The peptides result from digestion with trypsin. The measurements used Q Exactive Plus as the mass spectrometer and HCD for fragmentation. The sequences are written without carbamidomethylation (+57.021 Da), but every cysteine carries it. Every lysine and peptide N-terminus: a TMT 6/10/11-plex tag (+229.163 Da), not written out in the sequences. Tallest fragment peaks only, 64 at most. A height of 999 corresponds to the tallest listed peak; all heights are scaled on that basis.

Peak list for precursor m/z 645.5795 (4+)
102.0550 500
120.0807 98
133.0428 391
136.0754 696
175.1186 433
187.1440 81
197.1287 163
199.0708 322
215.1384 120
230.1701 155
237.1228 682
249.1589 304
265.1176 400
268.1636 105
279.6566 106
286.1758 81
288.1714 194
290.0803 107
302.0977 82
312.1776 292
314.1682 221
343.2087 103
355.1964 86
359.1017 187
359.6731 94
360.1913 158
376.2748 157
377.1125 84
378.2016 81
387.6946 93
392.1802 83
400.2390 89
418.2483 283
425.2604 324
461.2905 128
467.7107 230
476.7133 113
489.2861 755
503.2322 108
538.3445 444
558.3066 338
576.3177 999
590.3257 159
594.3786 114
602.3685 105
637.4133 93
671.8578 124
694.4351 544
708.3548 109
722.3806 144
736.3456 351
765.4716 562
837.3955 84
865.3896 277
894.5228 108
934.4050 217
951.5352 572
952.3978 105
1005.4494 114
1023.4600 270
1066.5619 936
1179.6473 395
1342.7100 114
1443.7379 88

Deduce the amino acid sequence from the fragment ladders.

The precursor has m/z 645.5795 and charge 4+, which gives a neutral mass of 2578.289 Da.

From a start of water plus a proton (19.018), the y ions read from the C-terminal end:
y1 175.1186: +156.1008 = R
y2 312.1776: +137.0590 = H
y3 425.2604: +113.0828 = L/I
y4 538.3445: +113.0841 = L/I
y5 637.4133: +99.0688 = V
y6 694.4351: +57.0218 = G
y7 765.4716: +71.0365 = A
y(n) 951.5352: +186.0636 = a gap, perhaps W, or A + D, or E + G
y(n) 1066.5619: +115.0267 = D
y(n) 1179.6473: +113.0854 = L/I
y(n) 1342.7100: +163.0627 = Y
What is left from the last y ion to MH+: 1236.59 = an unassigned stretch

In the b series, reading runs from the N-terminus and begins at a proton (1.007):
b2 418.2483: +417.2410 = a gap, perhaps G + M, or S + T, after taking off the terminal +229.16
b3 489.2861: +71.0378 = A
b4 576.3177: +87.0316 = S
b5 736.3456: +160.0279 = C(+57.02)
b6 865.3896: +129.0440 = E
b8 1023.4600: +158.0704 = a gap, perhaps A + S, or G + T

The complement of y 1342.7100 lies 214.13 from b 1023.4600: a gap, perhaps L/I + T

So far the sequence reads [417.2410]ASCE[158.0704][214.13]YLD[186.0636]AGVLLHR, with masses in place of the unread parts. L is written for L/I.

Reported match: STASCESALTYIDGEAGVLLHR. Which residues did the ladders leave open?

417.2410: (tmt)-ST, 417.243 by calculation
158.0704: SA, 158.069 by calculation
214.13: LT, 214.132 by calculation
186.0636: GE, 186.064 by calculation
The whole peptide comes to 2578.290 Da, against 2578.289 measured.

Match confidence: 99%
Annotation:
576.3177 b4
1066.5619 y10
489.2861 b3
136.0754 imm(Y)
237.1228 internal TY-CO
951.5352 y9
765.4716 y7
694.4351 y6
102.0550 imm(E)
538.3445 y4
175.1186 y1
265.1176 internal TY
1179.6473 y11
133.0428 imm(C(cam))
736.3456 b5
558.3066 b4-H2O
425.2604 y3
312.1776 y2
418.2483 b2
865.3896 b6
1023.4600 b8
934.4050 b7-H2O
359.1017 internal SCE-H2O
197.1287 internal LT-H2O
590.3257 y11++
360.1913 internal LTY-H2O
230.1701 intact tag
722.3806 y13++
461.2905 a3
671.8578 y12++
215.1384 internal LT
1005.4494 b8-H2O
1342.7100 y12
708.3548 a5
290.0803 internal CE
268.1636 internal ALT-H2O
637.4133 y5
400.2390 b2-H2O
377.1125 internal SCE
837.3955 a6
392.1802 internal YID
302.0977 internal DGE
378.2016 internal LTY
187.1440 internal LT-CO
286.1758 internal ALT